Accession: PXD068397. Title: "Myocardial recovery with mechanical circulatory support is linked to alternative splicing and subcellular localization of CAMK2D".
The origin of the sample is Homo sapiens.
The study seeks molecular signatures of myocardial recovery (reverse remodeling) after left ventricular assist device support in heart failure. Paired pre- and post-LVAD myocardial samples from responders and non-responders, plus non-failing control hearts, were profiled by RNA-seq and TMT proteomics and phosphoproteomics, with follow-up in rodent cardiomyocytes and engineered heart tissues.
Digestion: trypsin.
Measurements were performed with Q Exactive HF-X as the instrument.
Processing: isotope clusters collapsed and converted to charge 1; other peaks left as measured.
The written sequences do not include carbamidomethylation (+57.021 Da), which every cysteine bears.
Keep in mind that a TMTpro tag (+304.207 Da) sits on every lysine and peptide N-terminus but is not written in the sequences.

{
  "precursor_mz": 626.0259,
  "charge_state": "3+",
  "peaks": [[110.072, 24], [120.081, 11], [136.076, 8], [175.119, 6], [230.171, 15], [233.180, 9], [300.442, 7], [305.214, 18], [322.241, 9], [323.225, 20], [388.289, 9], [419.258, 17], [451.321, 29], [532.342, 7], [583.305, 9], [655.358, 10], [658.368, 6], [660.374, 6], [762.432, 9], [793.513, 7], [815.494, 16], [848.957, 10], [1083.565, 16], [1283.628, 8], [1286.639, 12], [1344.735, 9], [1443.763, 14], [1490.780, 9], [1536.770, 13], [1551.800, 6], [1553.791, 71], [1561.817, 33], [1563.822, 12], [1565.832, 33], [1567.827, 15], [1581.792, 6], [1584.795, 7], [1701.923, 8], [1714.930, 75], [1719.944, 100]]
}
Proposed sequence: NITEIADLTQK with a sodium ion in place of a proton (+21.982 Da) (unlocalised), low, 40%
Annotated peaks: 451.321: y1, 305.214: tag ion, 419.258: b1, 1083.565: b7, 762.432: b4, 1344.735: y9, 532.342: b2, 793.513: y4